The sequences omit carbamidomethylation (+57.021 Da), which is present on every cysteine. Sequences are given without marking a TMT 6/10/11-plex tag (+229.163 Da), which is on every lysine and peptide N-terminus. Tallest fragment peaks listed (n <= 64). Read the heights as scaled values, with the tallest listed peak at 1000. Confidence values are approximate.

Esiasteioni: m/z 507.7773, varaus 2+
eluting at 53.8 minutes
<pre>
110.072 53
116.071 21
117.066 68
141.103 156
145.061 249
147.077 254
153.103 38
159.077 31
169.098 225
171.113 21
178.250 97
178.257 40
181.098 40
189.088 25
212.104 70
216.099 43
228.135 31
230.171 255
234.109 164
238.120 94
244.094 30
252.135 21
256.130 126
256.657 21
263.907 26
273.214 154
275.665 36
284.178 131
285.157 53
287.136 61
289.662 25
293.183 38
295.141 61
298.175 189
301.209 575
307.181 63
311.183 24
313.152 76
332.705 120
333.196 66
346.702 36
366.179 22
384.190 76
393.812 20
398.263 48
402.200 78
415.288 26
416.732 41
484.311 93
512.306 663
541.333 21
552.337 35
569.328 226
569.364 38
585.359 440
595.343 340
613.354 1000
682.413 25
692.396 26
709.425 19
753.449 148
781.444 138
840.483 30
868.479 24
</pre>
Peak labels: y2 +GA = 147.077 | y3 +S = 234.109 | y5 +PA = 402.200 | b1 +A = 301.209 | b2 +P = 398.263 | b3 +N = 512.306 | b4 +T = 613.354 | b6 +PA = 781.444 | b7 +S = 868.479 | y3-H2O = 216.099 | y4-H2O = 287.136 | y5-H2O = 384.190 | b4-H2O = 595.343 | b5-H2O = 692.396 | a1 = 273.214 | a3 = 484.311 | a4 = 585.359 | a6 = 753.449 | a7 = 840.483 | internal SG-CO = 117.066 | internal PA-CO = 141.103 | internal SG = 145.061 | internal AS = 159.077 | internal PA = 169.098 | internal PN = 212.104 | internal PAS-H2O = 238.120 | internal PAS = 256.130 | internal PNT-H2O = 295.141 | internal PNT = 313.152 | tag ion = 230.171
Proposed sequence: APNTPASGA (almost certain, 99%)
Chemical formula: C40[13C]4H72N11[15N]O15
Monoisotopic mass: 1013.5345 Da
Mass error: +5.5 ppm
Backbone bonds with an ion: 6 of 8
Protein match: Protease 1 (P15636)
Protein's organism: Achromobacter lyticus

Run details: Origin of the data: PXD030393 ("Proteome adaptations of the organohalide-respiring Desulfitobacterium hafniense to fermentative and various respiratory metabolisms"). This one is from Desulfitobacterium hafniense DCB-2. The protein sample was treated with trypsin for digestion. Instrument: Orbitrap Fusion Lumos (fragmentation by HCD).